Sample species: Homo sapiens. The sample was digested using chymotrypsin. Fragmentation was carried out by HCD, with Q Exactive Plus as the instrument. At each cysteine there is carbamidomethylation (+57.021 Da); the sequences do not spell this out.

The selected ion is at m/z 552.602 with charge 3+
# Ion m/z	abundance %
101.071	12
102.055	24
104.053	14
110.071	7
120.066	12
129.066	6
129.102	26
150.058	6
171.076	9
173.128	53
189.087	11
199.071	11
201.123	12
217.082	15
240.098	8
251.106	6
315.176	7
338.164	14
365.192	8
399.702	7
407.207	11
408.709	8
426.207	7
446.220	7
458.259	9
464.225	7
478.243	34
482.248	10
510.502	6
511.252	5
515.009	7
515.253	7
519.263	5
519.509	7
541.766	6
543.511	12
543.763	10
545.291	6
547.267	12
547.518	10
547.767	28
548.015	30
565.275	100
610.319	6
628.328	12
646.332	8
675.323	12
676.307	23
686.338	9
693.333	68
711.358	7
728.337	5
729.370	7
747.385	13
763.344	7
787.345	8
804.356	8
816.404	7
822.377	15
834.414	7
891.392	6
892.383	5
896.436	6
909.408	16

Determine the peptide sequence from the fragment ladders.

The precursor at m/z 552.602, charge 3+, has a neutral mass of 1654.784 Da.

The y-ion series, read from the C-terminus, with a start of 19.018 (water plus a proton):
y1 120.066: +101.048 = T
y2 251.106: +131.040 = M
y3 407.207: +156.101 = R
y4 478.243: +71.036 = A
y5 565.275: +87.032 = S
y6 693.333: +128.058 = Q
y7 822.377: +129.044 = E
y8 909.408: +87.031 = S
From the last y ion up to MH+: 746.38 = a gap that this step does not resolve

b ions, from the N-terminus, starting at a proton (1.007):
b2 201.123: +200.116 = maybe L/I + S, or T + V; order not shown
b4 458.259: +257.136 = maybe A + W, or E + K, or R + T; order not shown
b5 545.291: +87.032 = S
b6 646.332: +101.041 = T
b7 747.385: +101.053 = T
b8 834.414: +87.029 = S

So far the sequence reads <200.116><257.136>STTSEQSARMT, with masses in place of the unread parts.

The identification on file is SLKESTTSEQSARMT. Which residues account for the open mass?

SL weighs 200.116, for the gap of 200.116.
KE weighs 257.138, for the gap of 257.136.
The peptide's calculated mass is 1654.783 Da.

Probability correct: 99%
Annotated peaks: [(565.28, "y5"), (693.33, "y6"), (173.13, "a2"), (478.24, "y4"), (102.06, "y1-18"), (676.31, "y6-17"), (909.41, "y8"), (217.08, "internal-ES"), (822.38, "y7"), (338.16, "y6-18^2"), (104.05, "immonium M"), (747.39, "b7"), (201.12, "b2"), (628.33, "b6-18"), (120.07, "y1"), (547.27, "y5-18"), (101.07, "immonium Q"), (675.32, "y6-18"), (199.07, "internal-ES-18"), (407.21, "y3"), (189.09, "internal-ST"), (458.26, "b4"), (171.08, "internal-ST-18"), (408.71, "b8-18^2"), (646.33, "b6"), (365.19, "b7-18^2"), (729.37, "b7-18"), (315.18, "internal-SAR"), (834.41, "b8"), (446.22, "internal-KEST"), (816.40, "b8-18"), (545.29, "b5"), (251.11, "y2"), (891.39, "y8-18"), (892.38, "y8-17"), (728.34, "y13^2")]